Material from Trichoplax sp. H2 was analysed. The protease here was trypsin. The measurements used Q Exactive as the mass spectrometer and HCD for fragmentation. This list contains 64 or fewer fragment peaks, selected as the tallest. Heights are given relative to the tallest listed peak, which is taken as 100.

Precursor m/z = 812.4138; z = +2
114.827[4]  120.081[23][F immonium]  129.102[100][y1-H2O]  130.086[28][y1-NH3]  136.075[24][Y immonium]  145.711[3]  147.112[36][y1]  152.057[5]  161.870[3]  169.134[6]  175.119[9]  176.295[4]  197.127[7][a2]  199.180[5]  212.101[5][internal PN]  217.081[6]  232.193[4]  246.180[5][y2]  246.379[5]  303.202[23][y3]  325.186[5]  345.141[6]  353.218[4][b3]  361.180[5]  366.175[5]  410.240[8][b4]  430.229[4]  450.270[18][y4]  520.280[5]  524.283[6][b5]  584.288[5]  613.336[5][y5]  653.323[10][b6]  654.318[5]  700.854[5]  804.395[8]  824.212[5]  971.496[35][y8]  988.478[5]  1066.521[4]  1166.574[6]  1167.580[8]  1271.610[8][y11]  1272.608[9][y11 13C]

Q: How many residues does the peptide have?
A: The peptide has 14 residues.

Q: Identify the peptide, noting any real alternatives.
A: (-17.03)-QLKGNEPNFYFGVK
Probability: 0.99

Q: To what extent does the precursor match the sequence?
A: Theory gives m/z 812.4119; the error is then +2.3 ppm.

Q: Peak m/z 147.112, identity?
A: The ion y1 gives the peak at m/z 147.112; it corresponds to the last residue (K), charge 1+.

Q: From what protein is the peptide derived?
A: FERM domain-containing protein (TRIADDRAFT_64069, B3S275, Trichoplax adhaerens), residues 49 to 62.

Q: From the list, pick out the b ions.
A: b3, b4, b5 and b6.